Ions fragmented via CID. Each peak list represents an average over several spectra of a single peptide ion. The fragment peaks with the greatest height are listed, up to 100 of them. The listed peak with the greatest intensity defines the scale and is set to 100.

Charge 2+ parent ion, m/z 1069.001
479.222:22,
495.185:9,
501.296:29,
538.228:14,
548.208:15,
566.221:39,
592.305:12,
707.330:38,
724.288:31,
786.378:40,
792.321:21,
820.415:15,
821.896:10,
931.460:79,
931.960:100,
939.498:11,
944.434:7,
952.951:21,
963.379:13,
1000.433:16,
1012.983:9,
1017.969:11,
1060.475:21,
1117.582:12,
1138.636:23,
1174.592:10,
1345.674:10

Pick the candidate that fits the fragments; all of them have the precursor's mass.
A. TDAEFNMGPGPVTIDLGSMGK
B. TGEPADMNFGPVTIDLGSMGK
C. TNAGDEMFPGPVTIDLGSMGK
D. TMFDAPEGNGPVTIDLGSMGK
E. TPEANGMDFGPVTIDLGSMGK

Answer: D
Matching b and y ions: 7 for A, 7 for B, 7 for C, 14 for D and 7 for E.

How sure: 99%
Assigned peaks:
786.378 y16 2+
566.221 b5
707.330 y7
479.222 y5
792.321 b7
952.951 y19 2+
1060.475 p-NH3 2+
820.415 y8
548.208 b5-H2O
538.228 a5
963.379 b9
592.305 y6
1117.582 y11
1174.592 y12
821.896 y17 2+
1345.674 y14
495.185 b4
944.434 y19-NH3 2+